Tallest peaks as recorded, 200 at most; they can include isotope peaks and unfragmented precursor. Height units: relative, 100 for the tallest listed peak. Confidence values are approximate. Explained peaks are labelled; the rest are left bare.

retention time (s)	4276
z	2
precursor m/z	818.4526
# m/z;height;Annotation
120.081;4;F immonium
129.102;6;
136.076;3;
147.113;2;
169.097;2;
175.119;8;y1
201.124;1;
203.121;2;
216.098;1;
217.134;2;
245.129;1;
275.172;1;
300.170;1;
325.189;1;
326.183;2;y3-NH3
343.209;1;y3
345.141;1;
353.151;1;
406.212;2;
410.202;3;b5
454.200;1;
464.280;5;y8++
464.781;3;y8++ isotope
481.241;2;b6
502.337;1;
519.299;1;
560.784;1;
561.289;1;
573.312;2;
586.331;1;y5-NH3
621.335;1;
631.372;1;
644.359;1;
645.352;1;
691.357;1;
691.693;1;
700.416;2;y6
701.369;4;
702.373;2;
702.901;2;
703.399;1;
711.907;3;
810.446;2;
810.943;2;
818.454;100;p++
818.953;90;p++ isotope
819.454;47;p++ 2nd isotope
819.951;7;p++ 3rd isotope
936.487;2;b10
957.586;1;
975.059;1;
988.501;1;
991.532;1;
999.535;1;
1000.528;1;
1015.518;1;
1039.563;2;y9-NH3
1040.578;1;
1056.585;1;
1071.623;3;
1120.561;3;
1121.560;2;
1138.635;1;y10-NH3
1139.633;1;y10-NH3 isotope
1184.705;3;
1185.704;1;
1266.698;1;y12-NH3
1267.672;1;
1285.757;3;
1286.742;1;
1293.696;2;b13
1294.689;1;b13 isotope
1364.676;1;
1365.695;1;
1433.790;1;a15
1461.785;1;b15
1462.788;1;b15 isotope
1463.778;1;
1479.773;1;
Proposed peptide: [-17.0265]-QGALGAVEARPFLPAR, probability 90%
Monoisotopic mass: 1634.8893 Da; Precursor error: +0.8 ppm; Explained intensity: 77%; Bonds covered: 6 of 15; Source protein: Zinc finger CCCH-type antiviral protein 1-like (Zc3hav1l, Q8BFR1); Position in protein: 273-288; Protein's organism: Mus musculus; Observed mass: 1634.891 Da; Residues whose order the peaks leave open: Q1-G5, V7-E8, A9-R10, P11-L13, P14-A15

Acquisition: The sample was sourced from Mus musculus. Sample details: material: nuclear extract; extract: GFP-trap immunoprecipitate. The digestion used trypsin. Note that the data were acquired on Q Exactive HF-X with HCD fragmentation.